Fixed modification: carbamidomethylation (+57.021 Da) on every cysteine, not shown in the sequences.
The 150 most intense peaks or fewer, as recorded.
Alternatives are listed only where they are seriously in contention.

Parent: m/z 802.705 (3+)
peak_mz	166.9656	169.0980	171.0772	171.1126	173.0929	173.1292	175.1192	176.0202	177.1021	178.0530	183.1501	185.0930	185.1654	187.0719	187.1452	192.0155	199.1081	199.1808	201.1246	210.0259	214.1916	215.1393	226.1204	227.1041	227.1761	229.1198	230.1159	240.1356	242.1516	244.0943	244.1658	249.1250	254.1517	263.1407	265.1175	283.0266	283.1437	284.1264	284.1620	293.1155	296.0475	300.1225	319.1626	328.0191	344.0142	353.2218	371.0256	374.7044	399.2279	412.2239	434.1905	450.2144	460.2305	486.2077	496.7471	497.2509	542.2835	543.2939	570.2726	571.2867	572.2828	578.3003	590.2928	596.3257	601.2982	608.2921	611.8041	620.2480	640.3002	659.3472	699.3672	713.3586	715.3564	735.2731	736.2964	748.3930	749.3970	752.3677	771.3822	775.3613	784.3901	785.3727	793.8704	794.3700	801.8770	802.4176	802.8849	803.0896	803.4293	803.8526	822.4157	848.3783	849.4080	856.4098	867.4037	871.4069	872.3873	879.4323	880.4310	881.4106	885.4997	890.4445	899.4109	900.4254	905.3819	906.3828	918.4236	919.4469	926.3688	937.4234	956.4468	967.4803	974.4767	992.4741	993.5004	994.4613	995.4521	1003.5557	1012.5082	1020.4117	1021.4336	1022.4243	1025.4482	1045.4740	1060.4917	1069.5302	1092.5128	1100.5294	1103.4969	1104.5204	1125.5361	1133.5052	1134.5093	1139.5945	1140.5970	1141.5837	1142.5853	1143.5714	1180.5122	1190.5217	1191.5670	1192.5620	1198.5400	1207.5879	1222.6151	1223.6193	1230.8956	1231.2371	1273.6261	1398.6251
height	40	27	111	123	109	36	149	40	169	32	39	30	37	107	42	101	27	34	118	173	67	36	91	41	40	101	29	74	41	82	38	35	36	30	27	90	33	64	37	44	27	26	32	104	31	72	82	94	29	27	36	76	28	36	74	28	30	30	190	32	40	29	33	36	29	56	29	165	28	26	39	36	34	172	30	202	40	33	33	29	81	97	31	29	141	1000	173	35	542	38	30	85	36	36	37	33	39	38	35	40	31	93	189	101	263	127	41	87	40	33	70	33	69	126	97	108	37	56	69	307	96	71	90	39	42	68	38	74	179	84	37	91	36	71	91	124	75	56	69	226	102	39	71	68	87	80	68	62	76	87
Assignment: GFP[+15.9949]GEKGEVGEIGLDGLDGEDGDK (35%)
Fragment annotation: 319.1626 y3 | 434.1905 y4 | 620.2480 y6 | 735.2731 y7 | 848.3783 y8 | 905.3819 y9 | 1020.4117 y10 | 1133.5052 y11 | 1190.5217 y12 | 974.4767 b10 | 1103.4969 b11 | 1273.6261 b13 | 1092.5128 y22-H2O^2+ | 486.2077 b5-H2O | 899.4109 b9-H2O | 900.4254 b9-NH3 | 450.2144 b9-H2O^2+ | 956.4468 b10-H2O | 177.1021 a2 | 300.1225 internal-P[+15.9949]GE | 399.2279 internal-VGEI | 906.3828 y9 13C | 1134.5093 y11 13C

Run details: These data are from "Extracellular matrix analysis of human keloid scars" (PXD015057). The sample originates from Homo sapiens. Sample details: material: dermis (de-epithelialized skin); extract: 0.5 M sodium chloride (loosely bound ECM fraction). The protease here was trypsin. Run on Q Exactive.